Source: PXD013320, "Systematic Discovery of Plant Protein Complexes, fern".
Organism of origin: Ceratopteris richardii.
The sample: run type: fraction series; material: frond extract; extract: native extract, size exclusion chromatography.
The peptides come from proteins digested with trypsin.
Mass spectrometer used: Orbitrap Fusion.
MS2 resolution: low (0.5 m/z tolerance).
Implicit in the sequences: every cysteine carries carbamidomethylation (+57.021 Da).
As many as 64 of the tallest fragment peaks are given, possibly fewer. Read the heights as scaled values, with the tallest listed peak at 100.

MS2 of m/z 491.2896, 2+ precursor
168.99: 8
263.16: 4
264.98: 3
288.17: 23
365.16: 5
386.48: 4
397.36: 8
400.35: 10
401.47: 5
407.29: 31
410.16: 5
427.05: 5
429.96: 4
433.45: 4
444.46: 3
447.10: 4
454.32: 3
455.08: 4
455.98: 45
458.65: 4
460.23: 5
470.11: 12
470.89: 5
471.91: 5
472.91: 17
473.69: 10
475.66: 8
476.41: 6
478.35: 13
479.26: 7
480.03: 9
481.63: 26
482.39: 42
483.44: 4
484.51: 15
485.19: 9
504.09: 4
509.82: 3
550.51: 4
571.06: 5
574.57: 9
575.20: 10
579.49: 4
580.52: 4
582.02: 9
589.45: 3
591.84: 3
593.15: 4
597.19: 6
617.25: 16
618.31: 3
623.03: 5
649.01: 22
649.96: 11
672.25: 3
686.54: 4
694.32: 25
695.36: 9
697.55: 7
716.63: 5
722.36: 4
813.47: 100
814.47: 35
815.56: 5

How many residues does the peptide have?
Number of residues: 9.

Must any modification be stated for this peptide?
Modifications to report: none.

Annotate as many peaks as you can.
b2 168.99, y2 288.17, b4 365.16, y7(2+) 407.29, y8(2+) 455.98, b5-H2O 460.23, b5 478.35, precursor-H2O(2+) 482.39, y5 617.25, y5+i 618.31, b7 694.32, b7+i 695.36, y7 813.47, y7+i 814.47

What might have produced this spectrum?
1. APPVITDLR: 0.99

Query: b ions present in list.
b2, b4, b5 and b7.

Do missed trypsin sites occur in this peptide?
Missed cleavages: none.

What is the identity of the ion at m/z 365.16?
The peak at m/z 365.16 is the ion b4, which here means the first 4 residues (APPV), charge 1+.

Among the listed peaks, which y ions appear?
y2, y5, y7 and y8.